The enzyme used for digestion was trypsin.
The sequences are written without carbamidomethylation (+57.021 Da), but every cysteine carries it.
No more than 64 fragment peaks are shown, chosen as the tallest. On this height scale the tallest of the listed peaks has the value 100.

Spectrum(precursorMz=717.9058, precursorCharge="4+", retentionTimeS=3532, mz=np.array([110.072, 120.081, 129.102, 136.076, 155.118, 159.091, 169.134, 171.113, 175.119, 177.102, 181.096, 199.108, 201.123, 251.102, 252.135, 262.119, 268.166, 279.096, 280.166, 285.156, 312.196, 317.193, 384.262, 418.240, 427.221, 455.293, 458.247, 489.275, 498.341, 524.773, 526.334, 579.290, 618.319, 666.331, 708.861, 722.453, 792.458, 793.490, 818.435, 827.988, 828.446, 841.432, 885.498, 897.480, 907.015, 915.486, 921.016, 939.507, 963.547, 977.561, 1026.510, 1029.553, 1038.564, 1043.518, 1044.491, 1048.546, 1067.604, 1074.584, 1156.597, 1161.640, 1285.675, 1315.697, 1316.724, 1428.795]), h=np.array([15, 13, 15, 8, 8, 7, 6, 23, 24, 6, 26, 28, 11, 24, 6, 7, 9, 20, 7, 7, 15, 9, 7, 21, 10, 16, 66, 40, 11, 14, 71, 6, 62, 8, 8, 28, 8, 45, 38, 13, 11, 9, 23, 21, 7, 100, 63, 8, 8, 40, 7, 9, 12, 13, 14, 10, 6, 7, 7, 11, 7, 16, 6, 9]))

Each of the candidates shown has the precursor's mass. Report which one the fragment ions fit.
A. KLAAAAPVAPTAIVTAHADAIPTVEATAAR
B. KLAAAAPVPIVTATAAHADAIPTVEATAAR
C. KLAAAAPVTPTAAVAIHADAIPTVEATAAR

Final answer: A, KLAAAAPVAPTAIVTAHADAIPTVEATAAR.

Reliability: near certain
Assignments: 110.07 [H immonium]; 171.11 [internal VA]; 175.12 [y(1)]; 181.10 [internal PT-H2O]; 199.11 [internal PT]; 201.12 [internal VT]; 268.17 [internal APV]; 285.16 [internal AAAA]; 312.20 [b(7)++]; 317.19 [y(3)]; 384.26 [b(4)]; 418.24 [y(4)]; 427.22 [internal PTVE]; 455.29 [b(5)]; 458.25 [y(9)++]; 489.28 [y(5)]; 498.34 [a(6)]; 526.33 [b(6)]; 618.32 [y(6)]; 722.45 [b(8)]; 792.46 [b(17)++]; 793.49 [b(9)]; 818.44 [y(8)]; 827.99 [b(18)++]; 885.50 [b(19)++]; 897.48 [y(9)-H2O]; 915.49 [y(9)]; 921.02 [b(20)++]; 939.51 [y(19)++]; 977.56 [b(21)++]; 1029.55 [y(21)-H2O++]; 1038.56 [y(21)++]; 1067.60 [b(23)-H2O++]; 1285.68 [y(13)]